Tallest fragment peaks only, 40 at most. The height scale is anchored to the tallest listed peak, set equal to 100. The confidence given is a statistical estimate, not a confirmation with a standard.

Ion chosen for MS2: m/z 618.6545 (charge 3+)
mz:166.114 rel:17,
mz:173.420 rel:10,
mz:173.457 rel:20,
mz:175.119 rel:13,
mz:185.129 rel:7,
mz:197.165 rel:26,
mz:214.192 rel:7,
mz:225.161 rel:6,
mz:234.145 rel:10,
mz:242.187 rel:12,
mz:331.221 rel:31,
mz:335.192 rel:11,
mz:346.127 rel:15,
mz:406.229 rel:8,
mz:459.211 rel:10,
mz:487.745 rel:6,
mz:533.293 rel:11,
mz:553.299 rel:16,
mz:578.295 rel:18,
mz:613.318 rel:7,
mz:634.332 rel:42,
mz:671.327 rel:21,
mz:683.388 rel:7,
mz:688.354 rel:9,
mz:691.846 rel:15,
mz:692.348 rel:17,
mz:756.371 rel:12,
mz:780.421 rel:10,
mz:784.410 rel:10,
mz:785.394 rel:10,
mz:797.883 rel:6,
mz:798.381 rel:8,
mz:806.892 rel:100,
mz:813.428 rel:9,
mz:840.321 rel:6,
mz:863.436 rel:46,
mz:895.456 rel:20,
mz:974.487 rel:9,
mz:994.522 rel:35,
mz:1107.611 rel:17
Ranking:
1. KITEDLYW[Trp->Kynurenin]IGANDRR (high)
PTMs: oxidation to kynurenine on W8
Monoisotopic mass: 1852.9432 Da
Precursor mass error: -0.8 ppm
Intensity explained: 56%
Bond coverage: 7 of 14
Protein: Metallo-beta-lactamase domain protein (HMPREF0397_1186, D5RDA1)
Measured neutral mass: 1852.942 Da
Explained peaks:
175.12	y1
331.22	y2
166.11	y2++
688.35	y6
634.33	y10++
691.85	y11++
756.37	y12++
806.89	y13++
242.19	b2
613.32	y5-H2O
671.33	y6-NH3
784.41	y7-NH3
974.49	y8-NH3
487.75	y8-NH3++
797.88	y13-H2O++
798.38	y13-NH3++
225.16	b2-NH3
214.19	a2
346.13	TED internal
459.21	ITED internal
692.35	y11++ iso1

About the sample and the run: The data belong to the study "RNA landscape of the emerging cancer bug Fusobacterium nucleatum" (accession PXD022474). The sample is from Fusobacterium nucleatum subsp. nucleatum ATCC 23726. The study maps the RNA landscape of Fusobacterium nucleatum and tests the regulatory sRNA FoxI by proteomics. Total protein or outer membrane fractions were analysed from bacteria carrying an empty vector, a FoxI overexpression plasmid, or a plasmid expressing the mutant FoxI-3C, with a gel region of interest analysed. The protease used was trypsin. The instrument was Orbitrap Fusion, and the fragmentation method was HCD.